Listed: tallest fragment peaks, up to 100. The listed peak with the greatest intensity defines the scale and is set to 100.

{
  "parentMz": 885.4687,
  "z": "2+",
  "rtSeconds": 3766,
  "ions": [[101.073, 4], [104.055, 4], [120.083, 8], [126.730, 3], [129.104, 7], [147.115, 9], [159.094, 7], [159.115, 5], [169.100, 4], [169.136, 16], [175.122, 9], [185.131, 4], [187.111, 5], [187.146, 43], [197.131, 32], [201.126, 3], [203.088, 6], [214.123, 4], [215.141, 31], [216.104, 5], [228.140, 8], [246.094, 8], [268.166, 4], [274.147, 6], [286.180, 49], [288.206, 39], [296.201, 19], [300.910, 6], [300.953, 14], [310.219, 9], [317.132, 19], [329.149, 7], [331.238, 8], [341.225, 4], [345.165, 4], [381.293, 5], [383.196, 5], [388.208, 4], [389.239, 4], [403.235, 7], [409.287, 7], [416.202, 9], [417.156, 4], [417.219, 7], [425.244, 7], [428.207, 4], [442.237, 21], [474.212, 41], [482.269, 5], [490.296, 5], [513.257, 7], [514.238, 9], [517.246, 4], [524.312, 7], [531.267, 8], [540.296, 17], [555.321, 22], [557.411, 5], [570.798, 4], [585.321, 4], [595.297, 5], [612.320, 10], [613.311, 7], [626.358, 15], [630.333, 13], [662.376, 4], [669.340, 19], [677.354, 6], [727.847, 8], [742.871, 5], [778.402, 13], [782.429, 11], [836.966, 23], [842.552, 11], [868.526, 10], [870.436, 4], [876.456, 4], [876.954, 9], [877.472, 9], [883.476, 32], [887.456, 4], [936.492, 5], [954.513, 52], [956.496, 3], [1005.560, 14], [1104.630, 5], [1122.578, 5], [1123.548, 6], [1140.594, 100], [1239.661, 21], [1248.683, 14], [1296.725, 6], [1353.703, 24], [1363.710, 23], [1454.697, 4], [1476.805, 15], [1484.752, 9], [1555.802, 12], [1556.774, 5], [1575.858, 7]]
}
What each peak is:
175.122 → y(1)+ +R
288.206 → y(2)+ +L
403.235 → y(3)+ +D
540.296 → y(4)+ +H
669.340 → y(5)+ +E
782.429 → y(6)+ +I
883.476 → y(7)+ +T
442.237 → y(7)++
954.513 → y(8)+ +A
1140.594 → y(9)+ +W
570.798 → y(9)++
1239.661 → y(10)+ +V
1353.703 → y(11)+ +N
677.354 → y(11)++
1484.752 → y(12)+ +M
742.871 → y(12)++
1555.802 → y(13)+ +A
778.402 → y(13)++
215.141 → b(2)+ +TI
286.180 → b(3)+ +A
417.219 → b(4)+ +M
531.267 → b(5)+ +N
630.333 → b(6)+ +V
887.456 → b(8)+ +WA
936.492 → y(8)-H2O+
1122.578 → y(9)-H2O+
197.131 → b(2)-H2O+
268.166 → b(3)-H2O+
513.257 → b(5)-H2O+
514.238 → b(5)-NH3+
612.320 → b(6)-H2O+
613.311 → b(6)-NH3+
870.436 → b(8)-NH3+
187.146 → a(2)+
876.456 → parent-H2O++
876.954 → parent-NH3++
185.131 → int IA
203.088 → int AM
214.123 → int NV
246.094 → int MN
317.132 → int AMN
345.165 → int MNV
416.202 → int AMNV
104.055 → immonium M
159.094 → immonium W
Best match: TIAMNVWATIEHDLR
Reliability: 99%
Modifications: none; Elemental formula: C78H124N22O23S; Calculated mass: 1768.8930 Da; Matched intensity: 60%; Residues the ladder does not order: T1-I2

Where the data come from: Experimental condition: material: bacterial cells; medium: meat simulation medium; time: exponential growth phase. Proteins were digested with trypsin. These are HCD spectra acquired on Q Exactive HF-X.